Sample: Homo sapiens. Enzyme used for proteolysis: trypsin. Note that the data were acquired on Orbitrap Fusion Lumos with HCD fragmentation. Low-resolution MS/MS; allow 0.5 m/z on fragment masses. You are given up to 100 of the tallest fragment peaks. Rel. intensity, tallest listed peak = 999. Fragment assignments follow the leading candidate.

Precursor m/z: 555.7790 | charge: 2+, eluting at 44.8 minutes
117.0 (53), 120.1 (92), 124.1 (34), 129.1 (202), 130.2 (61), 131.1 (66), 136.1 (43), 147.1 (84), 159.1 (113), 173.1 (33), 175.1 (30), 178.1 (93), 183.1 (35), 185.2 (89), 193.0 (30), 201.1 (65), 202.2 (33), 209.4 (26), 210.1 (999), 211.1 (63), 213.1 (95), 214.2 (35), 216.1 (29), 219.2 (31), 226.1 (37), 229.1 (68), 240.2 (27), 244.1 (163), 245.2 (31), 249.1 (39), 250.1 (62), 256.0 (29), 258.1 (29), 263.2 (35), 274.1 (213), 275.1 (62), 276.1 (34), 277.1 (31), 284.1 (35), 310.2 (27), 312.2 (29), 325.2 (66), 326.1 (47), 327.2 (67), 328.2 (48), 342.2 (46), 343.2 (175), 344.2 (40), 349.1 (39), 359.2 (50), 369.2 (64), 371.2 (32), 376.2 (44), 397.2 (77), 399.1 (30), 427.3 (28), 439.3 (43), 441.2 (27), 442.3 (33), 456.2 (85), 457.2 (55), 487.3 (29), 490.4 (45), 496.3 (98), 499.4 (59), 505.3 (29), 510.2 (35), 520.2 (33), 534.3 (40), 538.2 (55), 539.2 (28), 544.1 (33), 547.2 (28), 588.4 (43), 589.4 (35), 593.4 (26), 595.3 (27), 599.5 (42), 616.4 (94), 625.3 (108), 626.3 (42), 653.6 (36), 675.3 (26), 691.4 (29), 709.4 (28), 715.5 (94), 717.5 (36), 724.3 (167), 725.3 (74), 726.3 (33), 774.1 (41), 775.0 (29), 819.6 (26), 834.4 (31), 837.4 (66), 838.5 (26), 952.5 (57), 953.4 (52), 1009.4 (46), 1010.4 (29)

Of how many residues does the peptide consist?
It contains 10 residues.

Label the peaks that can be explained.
{"b3": 274.1, "y1-H2O": 129.1, "y6": 724.3, "b2": 159.1, "y5": 625.3, "y4": 496.3, "immonium F": 120.1, "y1": 147.1, "y6 iso1": 725.3, "a2": 131.1, "y7": 837.4, "b4-H2O": 369.2, "y2": 250.1, "y8": 952.5, "a4": 359.2, "y9": 1009.4, "y5 iso1": 626.3, "y3": 349.1, "b3-H2O": 256.0, "y9 iso1": 1010.4, "y7 iso1": 838.5}

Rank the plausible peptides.
* TGDIVEFVCK - 99%